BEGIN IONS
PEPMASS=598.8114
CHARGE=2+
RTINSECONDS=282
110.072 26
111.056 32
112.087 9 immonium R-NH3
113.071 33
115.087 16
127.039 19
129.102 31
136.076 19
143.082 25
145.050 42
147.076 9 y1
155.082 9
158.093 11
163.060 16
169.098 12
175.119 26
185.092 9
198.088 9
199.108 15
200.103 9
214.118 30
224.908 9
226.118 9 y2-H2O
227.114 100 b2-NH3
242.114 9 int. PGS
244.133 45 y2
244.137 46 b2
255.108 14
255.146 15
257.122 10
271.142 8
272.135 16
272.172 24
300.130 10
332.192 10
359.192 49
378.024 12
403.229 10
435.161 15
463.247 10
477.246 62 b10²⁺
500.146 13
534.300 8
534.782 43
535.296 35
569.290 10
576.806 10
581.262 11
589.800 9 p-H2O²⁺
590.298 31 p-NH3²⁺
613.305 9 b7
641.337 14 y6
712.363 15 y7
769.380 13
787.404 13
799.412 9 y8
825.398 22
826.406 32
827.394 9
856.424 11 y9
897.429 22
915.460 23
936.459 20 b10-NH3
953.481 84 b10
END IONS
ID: SRPGSAGPSRPQ
Confidence: high, 99%
PTMs: none
Formula: C48H81N19O17
Monoisotopic mass: 1195.6058 Da
Share of listed intensity explained: 36%
Bond coverage: 8 of 11
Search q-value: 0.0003
Protein: Uncharacterized protein (CHLRE_08g367250v5, A0A2K3DGY1)
Location: 906-917
Organism: Chlamydomonas reinhardtii
Neutral mass: 1195.608 Da

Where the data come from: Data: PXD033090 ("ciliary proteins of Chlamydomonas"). Organism of origin: Chlamydomonas reinhardtii. Digestion of the proteins employed trypsin. Mass spectrometer: Q Exactive HF. Fragmentation method: HCD.